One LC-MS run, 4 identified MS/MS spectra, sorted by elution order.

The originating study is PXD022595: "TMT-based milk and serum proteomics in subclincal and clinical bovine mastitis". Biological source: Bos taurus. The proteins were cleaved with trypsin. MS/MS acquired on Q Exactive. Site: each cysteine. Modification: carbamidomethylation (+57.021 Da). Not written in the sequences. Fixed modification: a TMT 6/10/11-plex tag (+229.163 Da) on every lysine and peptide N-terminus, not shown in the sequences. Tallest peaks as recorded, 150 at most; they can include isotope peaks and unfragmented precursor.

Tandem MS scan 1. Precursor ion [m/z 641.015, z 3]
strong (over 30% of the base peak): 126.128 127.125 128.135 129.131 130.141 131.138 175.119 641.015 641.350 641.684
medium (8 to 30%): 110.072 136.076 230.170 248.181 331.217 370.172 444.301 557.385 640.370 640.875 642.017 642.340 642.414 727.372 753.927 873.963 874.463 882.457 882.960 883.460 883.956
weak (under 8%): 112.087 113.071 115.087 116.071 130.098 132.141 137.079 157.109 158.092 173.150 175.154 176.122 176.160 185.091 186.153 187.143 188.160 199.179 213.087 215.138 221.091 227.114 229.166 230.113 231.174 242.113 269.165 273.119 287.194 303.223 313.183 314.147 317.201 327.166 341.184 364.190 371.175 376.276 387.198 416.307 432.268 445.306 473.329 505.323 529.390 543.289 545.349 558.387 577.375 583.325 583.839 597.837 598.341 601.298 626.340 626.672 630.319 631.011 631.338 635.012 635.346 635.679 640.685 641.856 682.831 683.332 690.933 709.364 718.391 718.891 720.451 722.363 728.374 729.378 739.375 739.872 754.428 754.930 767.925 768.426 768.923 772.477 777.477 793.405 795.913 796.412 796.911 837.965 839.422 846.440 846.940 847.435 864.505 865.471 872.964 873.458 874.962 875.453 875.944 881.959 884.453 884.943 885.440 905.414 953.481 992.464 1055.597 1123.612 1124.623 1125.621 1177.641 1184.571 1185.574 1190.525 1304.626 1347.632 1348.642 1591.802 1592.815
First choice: TIIYGSSSRPSGVPDR [0.99]
Theoretical neutral mass: 1920.0268 Da; Precursor neutral mass: 1920.023 Da
Labelled peaks:
m/z 112.09: Imm-R-NH3
m/z 126.13: tag reporter
m/z 127.13: tag reporter
m/z 128.14: tag reporter
m/z 129.13: tag reporter
m/z 130.14: tag reporter
m/z 131.14: tag reporter
m/z 132.14: tag reporter 13C
m/z 136.08: Imm-Y
m/z 137.08: Imm-Y 13C
m/z 157.11: y1-H2O
m/z 158.09: y1-NH3
m/z 175.12: y1
m/z 176.12: y1 13C
m/z 185.09: internal PS
m/z 213.09: internal PD
m/z 221.09: internal YG
m/z 230.17: intact tag
m/z 231.17: intact tag 13C
m/z 242.11: internal PSG
m/z 273.12: y2-NH3
m/z 303.22: a1
m/z 331.22: b1
m/z 341.18: internal PSGV
m/z 364.19: y7++
m/z 370.17: y3-NH3
m/z 371.18: y3-NH3 13C
m/z 387.20: y3
m/z 416.31: a2
m/z 444.30: b2
m/z 445.31: b2 13C
m/z 529.39: a3
m/z 543.29: y5
m/z 557.39: b3
m/z 558.39: b3 13C
m/z 597.84: b9++
m/z 598.34: b9++ 13C
m/z 601.30: y12++
m/z 630.32: y6
m/z 635.01: p-H2O+++
m/z 635.35: p-H2O+++ 13C
m/z 635.68: p-H2O+++ 13C2
m/z 641.02: p+++
m/z 641.35: p+++ 13C
m/z 641.68: p+++ 13C2
m/z 642.02: p+++ 13C3
m/z 682.83: y13++
m/z 683.33: y13++ 13C
m/z 709.36: y7-H2O
m/z 718.39: b12++
m/z 718.89: b12++ 13C
m/z 720.45: b4
m/z 727.37: y7
m/z 728.37: y7 13C
m/z 729.38: y7 13C2
m/z 739.38: y14++
m/z 739.87: y14++ 13C
m/z 767.93: b13++
m/z 768.43: b13++ 13C
m/z 768.92: b13++ 13C2
m/z 777.48: b5
m/z 795.91: y15++
m/z 796.41: y15++ 13C
m/z 796.91: y15++ 13C2
m/z 864.51: b6
m/z 865.47: y8-H2O
m/z 873.96: b15++
m/z 874.46: b15++ 13C
m/z 874.96: b15++ 13C2
m/z 953.48: y9-NH3
m/z 1177.64: b9-NH3
m/z 1184.57: y12-NH3
m/z 1185.57: y12-NH3 13C
m/z 1347.63: y13-NH3
m/z 1348.64: y13-NH3 13C

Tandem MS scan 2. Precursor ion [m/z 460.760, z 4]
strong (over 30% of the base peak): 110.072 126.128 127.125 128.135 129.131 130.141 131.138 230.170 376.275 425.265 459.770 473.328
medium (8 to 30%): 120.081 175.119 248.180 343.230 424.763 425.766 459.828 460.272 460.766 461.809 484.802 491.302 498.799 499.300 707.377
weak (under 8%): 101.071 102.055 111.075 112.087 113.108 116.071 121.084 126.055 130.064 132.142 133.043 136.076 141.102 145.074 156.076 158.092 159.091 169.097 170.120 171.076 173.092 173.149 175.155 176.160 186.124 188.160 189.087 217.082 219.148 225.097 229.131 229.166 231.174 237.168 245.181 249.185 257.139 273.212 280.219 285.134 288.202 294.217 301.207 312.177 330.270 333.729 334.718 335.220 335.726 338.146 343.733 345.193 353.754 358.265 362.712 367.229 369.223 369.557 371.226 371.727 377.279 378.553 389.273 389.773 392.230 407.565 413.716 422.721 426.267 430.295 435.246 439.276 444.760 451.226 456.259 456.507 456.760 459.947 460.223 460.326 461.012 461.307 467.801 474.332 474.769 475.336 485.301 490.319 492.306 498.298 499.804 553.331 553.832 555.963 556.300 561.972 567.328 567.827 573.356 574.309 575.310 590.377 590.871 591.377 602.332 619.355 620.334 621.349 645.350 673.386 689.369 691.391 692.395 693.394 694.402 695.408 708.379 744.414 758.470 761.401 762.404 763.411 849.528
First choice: KFDFHSEDK [0.99]
Theoretical neutral mass: 1839.0135 Da; From protein: Complement component C7 (C7, Q29RQ1); Precursor neutral mass: 1839.011 Da
Labelled peaks:
m/z 102.06: Imm-E
m/z 110.07: Imm-H
m/z 111.08: Imm-H 13C
m/z 120.08: Imm-F
m/z 121.08: Imm-F 13C
m/z 126.13: tag reporter
m/z 127.13: tag reporter
m/z 128.14: tag reporter
m/z 129.13: tag reporter
m/z 130.14: tag reporter
m/z 131.14: tag reporter
m/z 132.14: tag reporter 13C
m/z 189.09: internal SE-CO
m/z 217.08: internal SE
m/z 225.10: internal HS
m/z 230.17: intact tag
m/z 231.17: intact tag 13C
m/z 257.14: internal FH-CO
m/z 285.13: internal FH
m/z 294.22: b1++
m/z 358.27: y1-H2O
m/z 376.28: y1
m/z 377.28: y1 13C
m/z 378.55: b5+++
m/z 407.57: b6+++
m/z 413.72: y5-H2O++
m/z 422.72: y5++
m/z 425.27: b3++
m/z 425.77: b3++ 13C
m/z 426.27: b3++ 13C2
m/z 456.26: p-H2O++++
m/z 456.51: p-NH3++++
m/z 456.76: p-NH3++++ 13C
m/z 491.30: y2
m/z 492.31: y2 13C
m/z 498.80: b4++
m/z 499.30: b4++ 13C
m/z 499.80: b4++ 13C2
m/z 567.33: b5++
m/z 567.83: b5++ 13C
m/z 602.33: y3-H2O
m/z 689.37: y4-H2O
m/z 707.38: y4
m/z 708.38: y4 13C
m/z 849.53: b3

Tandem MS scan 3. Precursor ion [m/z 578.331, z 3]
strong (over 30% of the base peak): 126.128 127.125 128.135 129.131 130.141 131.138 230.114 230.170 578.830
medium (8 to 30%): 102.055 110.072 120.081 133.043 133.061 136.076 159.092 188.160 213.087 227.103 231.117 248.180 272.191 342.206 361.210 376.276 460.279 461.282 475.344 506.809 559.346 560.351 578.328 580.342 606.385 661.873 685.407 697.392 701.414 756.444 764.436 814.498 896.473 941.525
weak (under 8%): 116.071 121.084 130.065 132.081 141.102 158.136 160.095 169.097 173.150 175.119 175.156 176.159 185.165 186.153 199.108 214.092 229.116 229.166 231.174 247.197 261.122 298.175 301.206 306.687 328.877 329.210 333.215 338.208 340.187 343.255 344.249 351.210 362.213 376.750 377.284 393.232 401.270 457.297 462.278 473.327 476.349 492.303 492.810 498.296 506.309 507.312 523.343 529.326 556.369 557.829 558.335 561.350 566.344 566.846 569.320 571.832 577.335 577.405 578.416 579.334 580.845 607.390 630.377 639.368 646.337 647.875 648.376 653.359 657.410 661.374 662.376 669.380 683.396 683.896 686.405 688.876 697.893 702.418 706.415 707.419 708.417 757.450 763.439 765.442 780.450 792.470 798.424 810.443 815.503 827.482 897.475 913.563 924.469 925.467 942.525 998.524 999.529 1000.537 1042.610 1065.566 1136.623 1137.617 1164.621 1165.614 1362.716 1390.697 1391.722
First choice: LNVEAANWMVK [0.99]
Theoretical neutral mass: 1731.9748 Da; From protein: Phosphatidylinositol-glycan-specific phospholipase D (GPLD1, P80109); Precursor neutral mass: 1731.971 Da
Labelled peaks:
m/z 102.06: Imm-E
m/z 126.13: tag reporter
m/z 127.13: tag reporter
m/z 128.14: tag reporter
m/z 129.13: tag reporter
m/z 130.14: tag reporter
m/z 131.14: tag reporter
m/z 159.09: Imm-W
m/z 160.10: Imm-W 13C
m/z 230.17: intact tag
m/z 231.17: intact tag 13C
m/z 343.26: b1
m/z 376.28: y1
m/z 457.30: b2
m/z 475.34: y2
m/z 476.35: y2 13C
m/z 556.37: b3
m/z 606.39: y3
m/z 607.39: y3 13C
m/z 657.41: a4
m/z 685.41: b4
m/z 686.41: b4 13C
m/z 756.44: b5
m/z 757.45: b5 13C
m/z 792.47: y4
m/z 827.48: b6
m/z 941.53: b7
m/z 942.53: b7 13C

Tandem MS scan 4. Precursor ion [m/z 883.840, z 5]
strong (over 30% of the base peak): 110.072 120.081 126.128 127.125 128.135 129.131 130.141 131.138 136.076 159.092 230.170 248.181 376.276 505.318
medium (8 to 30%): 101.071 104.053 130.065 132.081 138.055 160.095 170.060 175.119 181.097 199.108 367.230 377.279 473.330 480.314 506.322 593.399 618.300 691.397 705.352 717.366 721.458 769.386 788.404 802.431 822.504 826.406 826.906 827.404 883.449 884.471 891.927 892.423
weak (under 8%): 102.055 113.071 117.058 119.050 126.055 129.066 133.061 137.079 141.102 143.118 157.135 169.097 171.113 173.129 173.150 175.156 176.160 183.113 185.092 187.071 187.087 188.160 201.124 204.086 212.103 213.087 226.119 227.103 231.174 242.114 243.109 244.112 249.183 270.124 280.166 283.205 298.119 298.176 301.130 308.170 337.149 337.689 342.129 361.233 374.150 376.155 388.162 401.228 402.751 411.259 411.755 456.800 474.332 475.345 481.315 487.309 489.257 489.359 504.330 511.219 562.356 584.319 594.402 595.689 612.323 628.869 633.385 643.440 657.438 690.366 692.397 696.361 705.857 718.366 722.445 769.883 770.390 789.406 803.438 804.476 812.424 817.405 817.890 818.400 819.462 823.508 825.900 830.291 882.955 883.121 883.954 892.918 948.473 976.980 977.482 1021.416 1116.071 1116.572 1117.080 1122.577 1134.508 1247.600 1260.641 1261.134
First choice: HLIQTPSGCGEQNMIGMTPTVIAVHYLDSTDQWEK [0.99]
Theoretical neutral mass: 4414.1802 Da; Precursor neutral mass: 4414.164 Da
Labelled peaks:
m/z 101.07: Imm-Q
m/z 102.06: Imm-E
m/z 104.05: Imm-M
m/z 110.07: Imm-H
m/z 126.13: tag reporter
m/z 127.13: tag reporter
m/z 128.14: tag reporter
m/z 129.13: tag reporter
m/z 130.14: tag reporter
m/z 131.14: tag reporter
m/z 136.08: Imm-Y
m/z 137.08: Imm-Y 13C
m/z 143.12: internal IG-CO
m/z 159.09: Imm-W
m/z 160.10: Imm-W 13C
m/z 171.11: internal IG
m/z 173.13: internal TV-CO
m/z 181.10: internal TP-H2O
m/z 183.11: internal TV-H2O
m/z 185.09: internal PS
m/z 187.07: internal GE
m/z 199.11: internal TP
m/z 201.12: internal TV
m/z 230.17: intact tag
m/z 231.17: intact tag 13C
m/z 242.11: internal PSG
m/z 243.11: internal QN
m/z 280.17: internal PTV-H2O
m/z 298.18: internal PTV
m/z 301.13: internal HY
m/z 308.17: internal AVH
m/z 337.69: y3-NH3++
m/z 361.23: b4++
m/z 367.23: b1
m/z 374.15: internal QNM
m/z 376.28: y1
m/z 377.28: y1 13C
m/z 401.23: y4-H2O++
m/z 402.75: b5-H2O++
m/z 411.26: internal PTVI
m/z 411.76: b5++
m/z 480.31: b2
m/z 481.32: b2 13C
m/z 487.31: y2-H2O
m/z 505.32: y2
m/z 506.32: y2 13C
m/z 593.40: b3
m/z 594.40: b3 13C
m/z 612.32: b9++
m/z 691.40: y3
m/z 692.40: y3 13C
m/z 705.35: b11++
m/z 705.86: b11++ 13C
m/z 721.46: b4
m/z 769.39: b12++
m/z 769.88: b12++ 13C
m/z 770.39: b12++ 13C2
m/z 802.43: y4-NH3
m/z 803.44: y4-NH3 13C
m/z 817.41: b13-H2O++
m/z 817.89: b13-NH3++
m/z 819.46: y4
m/z 822.50: b5
m/z 823.51: b5 13C
m/z 825.90: y11++
m/z 826.41: b13++
m/z 826.91: b13++ 13C
m/z 827.40: b13++ 13C2
m/z 891.93: b14++
m/z 892.42: b14++ 13C
m/z 892.92: b14++ 13C2
m/z 948.47: b15++
m/z 976.98: b16++
m/z 977.48: b16++ 13C
m/z 1116.07: y17++
m/z 1116.57: y17++ 13C
m/z 1117.08: y17++ 13C2
m/z 1122.58: y7
m/z 1260.64: y20++
m/z 1261.13: y20++ 13C